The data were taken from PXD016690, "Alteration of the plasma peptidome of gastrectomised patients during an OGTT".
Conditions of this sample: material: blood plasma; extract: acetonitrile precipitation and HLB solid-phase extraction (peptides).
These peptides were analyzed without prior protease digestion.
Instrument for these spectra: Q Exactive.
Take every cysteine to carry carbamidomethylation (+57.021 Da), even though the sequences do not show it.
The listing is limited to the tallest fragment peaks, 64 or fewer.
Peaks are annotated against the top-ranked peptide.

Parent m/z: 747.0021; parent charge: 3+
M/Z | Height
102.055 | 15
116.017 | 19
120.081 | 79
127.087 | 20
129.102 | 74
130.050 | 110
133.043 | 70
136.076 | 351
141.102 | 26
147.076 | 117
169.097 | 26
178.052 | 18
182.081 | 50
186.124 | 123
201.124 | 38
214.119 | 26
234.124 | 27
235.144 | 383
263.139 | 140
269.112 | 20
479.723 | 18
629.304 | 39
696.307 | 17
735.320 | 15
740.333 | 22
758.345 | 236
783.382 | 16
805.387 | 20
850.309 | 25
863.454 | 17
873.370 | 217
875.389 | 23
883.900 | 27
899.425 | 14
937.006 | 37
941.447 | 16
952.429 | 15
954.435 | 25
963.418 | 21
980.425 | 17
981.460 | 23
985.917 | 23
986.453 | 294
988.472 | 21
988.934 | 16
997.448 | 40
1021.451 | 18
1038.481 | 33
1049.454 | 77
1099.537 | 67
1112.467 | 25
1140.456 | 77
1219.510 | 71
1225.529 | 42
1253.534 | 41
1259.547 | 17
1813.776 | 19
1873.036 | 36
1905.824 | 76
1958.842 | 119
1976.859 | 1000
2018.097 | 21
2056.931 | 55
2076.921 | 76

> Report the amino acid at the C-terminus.
Tyrosine (Y)

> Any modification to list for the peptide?
Negative.

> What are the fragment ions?
182.08	y1 +Y
269.11	y2 +S
629.30	y5 +RFG
758.35	y6 +E
873.37	y7 +D
986.45	y8 +L
1099.54	y9 +I
1905.82	y15
1976.86	y16 +A
988.93	y16 2+
263.14	b2 +YV
980.43	b8
1140.46	b9 +C
1253.53	b10 +I
883.90	b14 2+
740.33	y6-H2O
1958.84	y16-H2O
875.39	b14-NH3 2+
235.14	a2
952.43	a8
1112.47	a9
102.06	Imm-E
120.08	Imm-F
133.04	Imm-C(cam)
136.08	Imm-Y

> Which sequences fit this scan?
YVATRDNCCILDERFGSY
Reliability: near certain

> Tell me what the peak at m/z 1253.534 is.
m/z 1253.534 is labelled b10, which refers to the first 10 residues (YVATRDNCCI), charge 1+.